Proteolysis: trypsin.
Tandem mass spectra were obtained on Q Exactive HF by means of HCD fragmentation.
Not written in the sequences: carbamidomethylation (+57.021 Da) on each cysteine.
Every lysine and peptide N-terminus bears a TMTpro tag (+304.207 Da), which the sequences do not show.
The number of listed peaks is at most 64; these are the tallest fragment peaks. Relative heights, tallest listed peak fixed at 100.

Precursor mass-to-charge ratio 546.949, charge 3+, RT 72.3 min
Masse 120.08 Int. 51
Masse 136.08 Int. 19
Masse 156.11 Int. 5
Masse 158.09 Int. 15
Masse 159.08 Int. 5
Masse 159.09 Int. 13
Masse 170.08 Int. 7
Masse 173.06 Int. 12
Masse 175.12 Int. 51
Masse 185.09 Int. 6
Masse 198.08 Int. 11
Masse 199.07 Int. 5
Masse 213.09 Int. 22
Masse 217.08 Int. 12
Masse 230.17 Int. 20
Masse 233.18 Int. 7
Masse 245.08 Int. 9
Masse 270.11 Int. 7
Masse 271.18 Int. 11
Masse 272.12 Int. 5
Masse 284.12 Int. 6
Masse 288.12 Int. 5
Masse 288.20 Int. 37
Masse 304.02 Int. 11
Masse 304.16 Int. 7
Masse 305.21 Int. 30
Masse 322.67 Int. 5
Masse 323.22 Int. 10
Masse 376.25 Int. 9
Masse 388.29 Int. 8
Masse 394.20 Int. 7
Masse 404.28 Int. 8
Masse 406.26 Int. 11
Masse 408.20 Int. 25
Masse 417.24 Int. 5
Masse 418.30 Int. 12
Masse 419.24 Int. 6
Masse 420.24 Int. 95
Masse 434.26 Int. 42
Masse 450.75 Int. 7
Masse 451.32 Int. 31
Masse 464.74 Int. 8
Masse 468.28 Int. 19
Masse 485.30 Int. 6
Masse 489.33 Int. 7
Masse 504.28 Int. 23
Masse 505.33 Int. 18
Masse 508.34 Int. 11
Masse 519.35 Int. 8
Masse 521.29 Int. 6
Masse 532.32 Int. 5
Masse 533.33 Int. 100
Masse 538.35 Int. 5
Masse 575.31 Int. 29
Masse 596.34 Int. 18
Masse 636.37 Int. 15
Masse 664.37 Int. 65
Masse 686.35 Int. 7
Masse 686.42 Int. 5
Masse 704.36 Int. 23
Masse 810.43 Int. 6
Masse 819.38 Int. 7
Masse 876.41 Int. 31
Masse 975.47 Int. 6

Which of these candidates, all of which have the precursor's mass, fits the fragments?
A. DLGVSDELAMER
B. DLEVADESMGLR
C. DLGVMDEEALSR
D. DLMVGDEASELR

Option D. A count of matched b and y ions gives 4 for A, 4 for B, 6 for C and 12 for D.

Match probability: 99%
Interpreted peaks:
m/z 158.09: y1-NH3
m/z 159.08: AS internal
m/z 173.06: GD internal
m/z 175.12: y1
m/z 199.07: SE-H2O internal
m/z 217.08: SE internal
m/z 245.08: DE internal
m/z 270.11: EAS-H2O internal
m/z 271.18: y2-NH3
m/z 272.12: VGD internal
m/z 288.12: EAS internal
m/z 288.20: y2
m/z 305.21: whole tag
m/z 417.24: y3
m/z 420.24: b1
m/z 504.28: y4
m/z 505.33: a2
m/z 533.33: b2
m/z 575.31: y5
m/z 636.37: a3
m/z 664.37: b3
m/z 686.35: y6-H2O
m/z 704.36: y6
m/z 819.38: y7
m/z 876.41: y8
m/z 975.47: y9